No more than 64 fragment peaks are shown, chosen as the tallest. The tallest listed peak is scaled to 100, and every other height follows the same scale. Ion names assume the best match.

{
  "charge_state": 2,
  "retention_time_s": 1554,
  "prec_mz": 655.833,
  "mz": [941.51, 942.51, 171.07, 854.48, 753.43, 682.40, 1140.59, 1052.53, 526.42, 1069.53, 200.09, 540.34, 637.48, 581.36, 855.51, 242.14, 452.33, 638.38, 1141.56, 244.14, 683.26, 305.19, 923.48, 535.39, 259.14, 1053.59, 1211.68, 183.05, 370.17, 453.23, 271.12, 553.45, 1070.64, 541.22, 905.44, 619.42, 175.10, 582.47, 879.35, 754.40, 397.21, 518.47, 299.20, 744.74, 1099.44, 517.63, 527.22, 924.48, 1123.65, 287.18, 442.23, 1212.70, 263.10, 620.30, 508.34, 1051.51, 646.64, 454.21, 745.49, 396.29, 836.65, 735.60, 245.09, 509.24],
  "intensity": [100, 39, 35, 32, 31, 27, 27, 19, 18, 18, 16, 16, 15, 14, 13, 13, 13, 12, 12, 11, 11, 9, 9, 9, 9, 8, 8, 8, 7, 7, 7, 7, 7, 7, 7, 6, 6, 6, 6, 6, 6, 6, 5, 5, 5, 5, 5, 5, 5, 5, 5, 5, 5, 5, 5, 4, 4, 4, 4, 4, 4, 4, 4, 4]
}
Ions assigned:
305.19 → y3
452.33 → y4
581.36 → y5
682.40 → y6
753.43 → y7
854.48 → y8
941.51 → y9
1069.53 → y10
535.39 → y10++
1140.59 → y11
1211.68 → y12
171.07 → b2
242.14 → b3
370.17 → b4
287.18 → y3-H2O
923.48 → y9-H2O
1051.51 → y10-H2O
1052.53 → y10-NH3
526.42 → y10-H2O++
1123.65 → y11-NH3
540.34 → b6-H2O
582.47 → y5 isotope
683.26 → y6 isotope
754.40 → y7 isotope
855.51 → y8 isotope
942.51 → y9 isotope
1053.59 → y10-NH3 isotope
1070.64 → y10 isotope
1141.56 → y11 isotope
1212.70 → y12 isotope
Interpretation: VAAQSTATEFSAK
ID confidence: 99%
Calculated monoisotopic mass: 1309.6514 Da
Matched intensity: 71%
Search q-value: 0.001
Precursor neutral mass: 1309.651 Da

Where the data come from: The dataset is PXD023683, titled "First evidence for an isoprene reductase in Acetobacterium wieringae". Conditions of this sample: organism: enrichment culture (Acetobacterium wieringae and Comamonas sp.); material: cells; medium: H2/bicarbonate minimal medium; treatment: no isoprene; time: 10 days. The protease used was trypsin. Run on Orbitrap Fusion Lumos, fragmented with HCD. Fragments were measured at unit resolution, so match them within 0.5 m/z.